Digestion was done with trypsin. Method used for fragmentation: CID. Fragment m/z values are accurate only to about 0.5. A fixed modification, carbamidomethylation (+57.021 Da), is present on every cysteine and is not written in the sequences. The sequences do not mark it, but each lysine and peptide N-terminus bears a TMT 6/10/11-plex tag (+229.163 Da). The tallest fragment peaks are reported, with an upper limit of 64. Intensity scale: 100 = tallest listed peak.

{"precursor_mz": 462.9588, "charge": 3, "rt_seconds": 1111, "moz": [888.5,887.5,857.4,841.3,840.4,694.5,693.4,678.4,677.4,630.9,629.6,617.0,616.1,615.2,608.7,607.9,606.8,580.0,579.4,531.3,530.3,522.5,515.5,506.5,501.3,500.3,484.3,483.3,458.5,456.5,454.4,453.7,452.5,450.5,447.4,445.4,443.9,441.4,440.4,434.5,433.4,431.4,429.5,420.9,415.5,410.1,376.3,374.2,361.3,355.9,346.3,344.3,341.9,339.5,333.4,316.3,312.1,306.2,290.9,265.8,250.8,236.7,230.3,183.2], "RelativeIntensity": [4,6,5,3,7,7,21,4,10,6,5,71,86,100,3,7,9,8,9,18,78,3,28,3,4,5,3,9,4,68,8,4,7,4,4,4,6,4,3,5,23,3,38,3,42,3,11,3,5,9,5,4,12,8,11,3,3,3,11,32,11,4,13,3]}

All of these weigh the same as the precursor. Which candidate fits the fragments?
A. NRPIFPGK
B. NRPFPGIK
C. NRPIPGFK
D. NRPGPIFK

The answer is A. The b and y ions that match come to 16 for A, 10 for B, 13 for C and 8 for D.

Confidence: very strong, 99%
Peak identities: 250.8: b2 2+ | 265.8: y3 2+ | 316.3: a1 | 344.3: b1 | 355.9: b4 2+ | 376.3: y1 | 429.5: b5 2+ | 433.4: y2 | 434.5: y2 iso1 | 483.3: b2-NH3 | 484.3: b2-NH3 iso1 | 500.3: b2 | 506.5: b7 2+ | 522.5: y7 2+ | 530.3: y3 | 531.3: y3 iso1 | 579.4: b3-H2O | 677.4: y4 | 678.4: y4 iso1 | 857.4: b5 | 887.5: y6 | 888.5: y6 iso1